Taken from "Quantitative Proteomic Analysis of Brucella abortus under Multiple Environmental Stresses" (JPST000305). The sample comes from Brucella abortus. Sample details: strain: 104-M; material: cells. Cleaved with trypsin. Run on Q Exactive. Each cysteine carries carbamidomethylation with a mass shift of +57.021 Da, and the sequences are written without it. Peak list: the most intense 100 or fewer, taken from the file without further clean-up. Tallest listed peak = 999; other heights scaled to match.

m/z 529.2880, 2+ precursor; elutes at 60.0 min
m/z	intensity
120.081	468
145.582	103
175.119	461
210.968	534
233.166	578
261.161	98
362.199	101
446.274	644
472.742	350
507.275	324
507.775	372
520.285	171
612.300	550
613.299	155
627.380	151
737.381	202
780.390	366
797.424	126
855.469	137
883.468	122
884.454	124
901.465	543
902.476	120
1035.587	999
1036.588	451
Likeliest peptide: LFTIDLTGR with a sodium ion in place of a proton (+21.982 Da) (unlocalised)
Estimated confidence: 90%
Organism: Brucella abortus
Identified fragments: {"120.081": "immonium F", "175.119": "y1", "233.166": "a2", "261.161": "b2", "446.274": "y4", "472.742": "y8^2", "520.285": "prec-H2O^2", "612.300": "b5", "613.299": "b5 M+1", "780.390": "y7-NH3", "797.424": "y7", "883.468": "b8"}